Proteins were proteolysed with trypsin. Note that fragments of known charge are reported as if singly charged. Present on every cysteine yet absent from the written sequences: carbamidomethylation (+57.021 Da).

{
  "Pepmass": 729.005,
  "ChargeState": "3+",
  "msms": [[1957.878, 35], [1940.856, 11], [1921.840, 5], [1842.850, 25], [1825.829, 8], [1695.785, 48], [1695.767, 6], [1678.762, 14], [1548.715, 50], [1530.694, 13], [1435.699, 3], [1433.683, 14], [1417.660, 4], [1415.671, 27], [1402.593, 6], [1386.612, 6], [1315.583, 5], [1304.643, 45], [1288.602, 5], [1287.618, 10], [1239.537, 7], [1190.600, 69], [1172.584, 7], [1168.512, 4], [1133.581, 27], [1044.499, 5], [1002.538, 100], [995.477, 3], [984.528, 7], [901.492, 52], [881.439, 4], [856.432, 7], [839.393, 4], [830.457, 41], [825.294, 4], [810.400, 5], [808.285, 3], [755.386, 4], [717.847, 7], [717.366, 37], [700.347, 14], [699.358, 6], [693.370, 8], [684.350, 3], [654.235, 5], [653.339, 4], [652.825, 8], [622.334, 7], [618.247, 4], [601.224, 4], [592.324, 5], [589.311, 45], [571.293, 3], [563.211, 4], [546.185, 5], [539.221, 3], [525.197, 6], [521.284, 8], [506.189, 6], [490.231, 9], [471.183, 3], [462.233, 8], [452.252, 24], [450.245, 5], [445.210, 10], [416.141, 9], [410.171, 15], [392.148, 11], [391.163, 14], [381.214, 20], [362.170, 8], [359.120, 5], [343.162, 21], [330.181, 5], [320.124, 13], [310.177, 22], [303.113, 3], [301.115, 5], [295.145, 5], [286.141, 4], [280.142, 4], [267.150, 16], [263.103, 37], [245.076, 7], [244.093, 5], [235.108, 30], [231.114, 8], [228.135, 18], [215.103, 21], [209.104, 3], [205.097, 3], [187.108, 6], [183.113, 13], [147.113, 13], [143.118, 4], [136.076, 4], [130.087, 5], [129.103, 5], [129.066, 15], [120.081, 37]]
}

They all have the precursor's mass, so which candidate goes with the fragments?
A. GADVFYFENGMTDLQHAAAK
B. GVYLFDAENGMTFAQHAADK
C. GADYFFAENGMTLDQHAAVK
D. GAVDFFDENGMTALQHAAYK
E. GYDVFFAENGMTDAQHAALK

D
Tally of matched b and y ions: 7 for A, 1 for B, 3 for C, 22 for D and 1 for E.

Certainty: very strong
Peak assignments: Imm-F (120.08) | b2 (129.07) | y1-H2O (129.10) | y1-NH3 (130.09) | Imm-Y (136.08) | y1 (147.11) | VD-CO internal (187.11) | HA internal (209.10) | VD internal (215.10) | b3 (228.14) | AY internal (235.11) | EN internal (244.09) | DE internal (245.08) | DF internal (263.10) | FF-CO internal (267.15) | HAA internal (280.14) | AVD internal (286.14) | FF internal (295.15) | ENG internal (301.12) | NGM internal (303.11) | y2 (310.18) | b4 (343.16) | DEN internal (359.12) | VDF internal (362.17) | y3 (381.21) | FDE internal (392.15) | DFF internal (410.17) | DENG internal (416.14) | ALQH internal (450.25) | y4 (452.25) | a5 (462.23) | b5 (490.23) | FDEN internal (506.19) | DFFD internal (525.20) | y5 (589.31) | y12++ (652.83) | y6-NH3 (700.35) | y6 (717.37) | y7 (830.46) | y15-H2O++ (839.39) | y8 (901.49) | y9-H2O (984.53) | y9 (1002.54) | y10 (1133.58) | y11-H2O (1172.58) | y11 (1190.60) | y12-NH3 (1287.62) | y12 (1304.64) | y13-H2O (1415.67) | y13 (1433.68) | y14-H2O (1530.69) | y14 (1548.72) | y15-NH3 (1678.76) | y15 (1695.79) | y16-NH3 (1825.83) | y16 (1842.85) | y17-NH3 (1940.86) | y17 (1957.88)